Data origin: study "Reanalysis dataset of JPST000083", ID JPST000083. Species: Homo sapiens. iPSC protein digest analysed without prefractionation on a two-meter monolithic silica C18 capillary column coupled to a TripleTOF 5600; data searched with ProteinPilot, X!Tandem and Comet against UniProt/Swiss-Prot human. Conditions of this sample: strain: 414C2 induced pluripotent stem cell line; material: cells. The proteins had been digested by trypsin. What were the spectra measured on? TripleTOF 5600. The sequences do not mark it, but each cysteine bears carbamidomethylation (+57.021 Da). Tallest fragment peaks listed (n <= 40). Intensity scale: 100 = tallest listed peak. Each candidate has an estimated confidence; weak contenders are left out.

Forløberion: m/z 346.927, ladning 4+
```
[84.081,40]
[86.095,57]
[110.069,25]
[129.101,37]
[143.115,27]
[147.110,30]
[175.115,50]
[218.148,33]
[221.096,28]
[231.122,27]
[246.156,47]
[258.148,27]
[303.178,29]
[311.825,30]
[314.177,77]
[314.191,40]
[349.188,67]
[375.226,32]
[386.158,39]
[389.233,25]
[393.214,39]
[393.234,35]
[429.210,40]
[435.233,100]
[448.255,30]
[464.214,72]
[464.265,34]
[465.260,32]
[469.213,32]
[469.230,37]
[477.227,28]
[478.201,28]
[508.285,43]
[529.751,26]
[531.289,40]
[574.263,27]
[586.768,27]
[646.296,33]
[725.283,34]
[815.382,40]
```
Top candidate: VINDKHDDVMAK, 99%
Mods: none; Elemental formula: C58H97N17O20S; Calculated mass: 1383.6816 Da; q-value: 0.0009; Protein match: 26S proteasome non-ATPase regulatory subunit 1 (PSMD1, Q99460); Protein's organism: Homo sapiens; Neutral mass: 1383.679 Da; Order not shown by the fragments: D4-K5, H6-D8
Interpreted peaks: 84.081 -> imm K-NH3 | 86.095 -> imm L/I | 110.069 -> imm H | 129.101 -> y1-H2O | 147.110 -> y1 | 218.148 -> y2 | 349.188 -> y3 | 429.210 -> y11³⁺ | 448.255 -> y4 | 469.230 -> b8²⁺ | 529.751 -> y9²⁺ | 586.768 -> y10²⁺ | 815.382 -> y7